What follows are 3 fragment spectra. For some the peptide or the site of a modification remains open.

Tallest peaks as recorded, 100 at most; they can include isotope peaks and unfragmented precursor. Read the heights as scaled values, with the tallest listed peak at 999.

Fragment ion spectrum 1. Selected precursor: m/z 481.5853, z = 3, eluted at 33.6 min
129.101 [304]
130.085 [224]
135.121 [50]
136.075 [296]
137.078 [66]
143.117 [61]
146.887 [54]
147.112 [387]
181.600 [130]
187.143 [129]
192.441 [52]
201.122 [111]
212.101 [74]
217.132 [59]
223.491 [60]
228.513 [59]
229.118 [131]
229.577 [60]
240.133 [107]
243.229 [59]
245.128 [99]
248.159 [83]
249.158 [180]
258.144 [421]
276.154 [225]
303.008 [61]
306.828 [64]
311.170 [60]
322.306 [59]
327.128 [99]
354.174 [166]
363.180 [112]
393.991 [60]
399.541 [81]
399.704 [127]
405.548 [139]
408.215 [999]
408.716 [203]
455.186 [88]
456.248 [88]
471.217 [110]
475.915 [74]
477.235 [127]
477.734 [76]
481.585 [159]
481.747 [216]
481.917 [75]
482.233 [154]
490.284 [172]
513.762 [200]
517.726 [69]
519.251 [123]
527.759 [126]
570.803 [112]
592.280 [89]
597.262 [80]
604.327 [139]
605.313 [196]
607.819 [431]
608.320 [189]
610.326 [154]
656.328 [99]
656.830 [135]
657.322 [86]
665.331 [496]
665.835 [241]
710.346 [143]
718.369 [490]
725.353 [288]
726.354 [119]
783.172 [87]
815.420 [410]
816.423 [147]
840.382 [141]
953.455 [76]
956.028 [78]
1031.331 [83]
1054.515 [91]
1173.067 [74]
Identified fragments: 147.112 [y(1)] | 276.154 [y(2)] | 490.284 [y(4)] | 605.313 [y(5)] | 607.819 [y(10)++] | 405.548 [y(10)+++] | 665.331 [y(11)++] | 229.118 [b(2)] | 710.346 [b(6)] | 953.455 [b(8)] | 477.235 [b(8)++] | 1054.515 [b(9)] | 527.759 [b(9)++] | 129.101 [y(1)-H2O] | 130.085 [y(1)-NH3] | 258.144 [y(2)-H2O] | 656.328 [y(11)-H2O++] | 201.122 [a(2)] | 481.585 [prec+++] | 482.233 [internal DLRD[-18.0106]] | 477.734 [b(8)++ isotope] | 481.917 [prec+++ isotope] | 608.320 [y(10)++ isotope] | 656.830 [y(11)-H2O++ isotope] | 665.835 [y(11)++ isotope]
ID: LDLRD[-18.0106]DKDTIEK
Confidence in the match: 0.45
Alternatives: LDLRDD[-18.0106]KDTIEK (prob. 0.40)

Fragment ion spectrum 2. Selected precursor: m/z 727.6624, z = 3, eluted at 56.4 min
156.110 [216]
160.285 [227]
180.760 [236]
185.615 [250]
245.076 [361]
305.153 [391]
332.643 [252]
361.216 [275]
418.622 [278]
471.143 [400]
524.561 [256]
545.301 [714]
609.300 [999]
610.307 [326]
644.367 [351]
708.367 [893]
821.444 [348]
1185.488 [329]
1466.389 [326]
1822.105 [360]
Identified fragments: 361.216 [y(3)] | 609.300 [y(5)] | 305.153 [y(5)++] | 708.367 [y(6)] | 821.444 [y(7)] | 545.301 [y(5)-CH4SO] | 644.367 [y(6)-CH4SO] | 610.307 [y(5) isotope]
ID: EPGEN[+0.9840]GTSLTDEELVTM[+15.9949]SVR
Confidence in the match: 0.60

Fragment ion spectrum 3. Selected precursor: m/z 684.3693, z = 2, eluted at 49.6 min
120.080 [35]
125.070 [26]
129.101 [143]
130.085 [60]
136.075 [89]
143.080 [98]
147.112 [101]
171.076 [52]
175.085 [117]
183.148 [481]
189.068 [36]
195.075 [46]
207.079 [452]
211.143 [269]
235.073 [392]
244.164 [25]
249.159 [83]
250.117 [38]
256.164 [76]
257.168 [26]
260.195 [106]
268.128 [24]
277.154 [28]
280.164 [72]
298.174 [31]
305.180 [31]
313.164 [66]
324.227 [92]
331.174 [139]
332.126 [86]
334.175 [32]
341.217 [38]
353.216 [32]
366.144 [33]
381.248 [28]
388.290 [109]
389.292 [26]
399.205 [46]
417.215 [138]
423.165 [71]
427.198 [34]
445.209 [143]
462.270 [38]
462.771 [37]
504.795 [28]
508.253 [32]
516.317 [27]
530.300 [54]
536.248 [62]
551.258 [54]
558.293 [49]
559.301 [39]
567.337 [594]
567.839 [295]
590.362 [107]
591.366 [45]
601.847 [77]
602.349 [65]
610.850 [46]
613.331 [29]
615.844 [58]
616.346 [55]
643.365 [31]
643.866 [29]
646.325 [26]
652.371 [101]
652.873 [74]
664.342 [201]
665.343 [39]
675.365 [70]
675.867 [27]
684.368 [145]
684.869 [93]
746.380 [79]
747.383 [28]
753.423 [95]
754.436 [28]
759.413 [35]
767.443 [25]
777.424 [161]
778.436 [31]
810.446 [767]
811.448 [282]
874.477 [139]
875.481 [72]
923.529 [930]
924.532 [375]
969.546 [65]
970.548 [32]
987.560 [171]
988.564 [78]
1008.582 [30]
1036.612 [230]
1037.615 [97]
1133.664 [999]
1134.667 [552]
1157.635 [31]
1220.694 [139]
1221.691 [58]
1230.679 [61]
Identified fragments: 147.112 [y(1)] | 260.195 [y(2)] | 388.290 [y(3)] | 590.362 [y(4)] | 753.423 [y(5)] | 810.446 [y(6)] | 923.529 [y(7)] | 462.270 [y(7)++] | 1036.612 [y(8)] | 1133.664 [y(9)] | 567.337 [y(9)++] | 1220.694 [y(10)] | 610.850 [y(10)++] | 235.073 [b(2)] | 332.126 [b(3)] | 445.209 [b(4)] | 558.293 [b(5)] | 129.101 [y(1)-H2O] | 130.085 [y(1)-NH3] | 601.847 [y(10)-H2O++] | 171.076 [b(2)-CH4SO] | 268.128 [b(3)-CH4SO] | 427.198 [b(4)-H2O] | 1157.635 [b(10)-CH4SO] | 207.079 [a(2)] | 417.215 [a(4)] | 530.300 [a(5)] | 652.371 [prec-CH4SO++] | 675.365 [prec-H2O++] | 684.368 [prec++] | 183.148 [internal PI-CO] | 211.143 [internal PI] | 280.164 [internal SPI-H2O] | 298.174 [internal SPI] | 324.227 [internal PIL] | 331.174 [internal W[+15.9949]K] | 334.175 [internal LGY] | 366.144 [internal YW[+15.9949]] | 381.248 [internal PILG] | 423.165 [internal GYW[+15.9949]] | 536.248 [internal LGYW[+15.9949]] | 551.258 [internal GYW[+15.9949]K] | 746.380 [internal PILGYW[+15.9949]] | 136.075 [immonium Y] | 389.292 [y(3) isotope] | 462.771 [y(7)++ isotope] | 567.839 [y(9)++ isotope] | 591.366 [y(4) isotope] | 602.349 [y(10)-H2O++ isotope] | 652.873 [prec-CH4SO++ isotope] | 675.867 [prec-H2O++ isotope] | 684.869 [prec++ isotope] | 747.383 [internal PILGYW[+15.9949] isotope] | 811.448 [y(6) isotope] | 924.532 [y(7) isotope] | 1037.615 [y(8) isotope] | 1134.667 [y(9) isotope] | 1221.691 [y(10) isotope]
ID: M[+15.9949]SPILGYW[+15.9949]KIK
Confidence in the match: 0.90
Mods: oxidation on M1 and oxidation on W8
Elemental formula: C65H102N14O16S
Precursor mass error: -5.7 ppm
Intensity explained: 81%

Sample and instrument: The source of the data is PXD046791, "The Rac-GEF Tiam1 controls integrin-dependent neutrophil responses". Sample: Mus musculus. The study asks how the Rac-GEF Tiam1 controls neutrophil adhesion, migration and effector responses. Proteins binding nucleotide-free GST-Rac1-G15A were pulled down from fMLP-stimulated wild type and Tiam1 knockout mouse neutrophils and identified by mass spectrometry. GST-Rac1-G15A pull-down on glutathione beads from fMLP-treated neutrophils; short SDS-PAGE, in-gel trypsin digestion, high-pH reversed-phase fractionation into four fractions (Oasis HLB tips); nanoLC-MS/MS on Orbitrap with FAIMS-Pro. Sample conditions: material: neutrophils; treatment: fMLP; bait GST-Rac1-G15A; extract: GST-Rac1-G15A pull-down, high-pH reversed-phase fractions. The protease used was trypsin. The mass spectrometer used was Orbitrap Fusion Lumos, with HCD as the fragmentation method.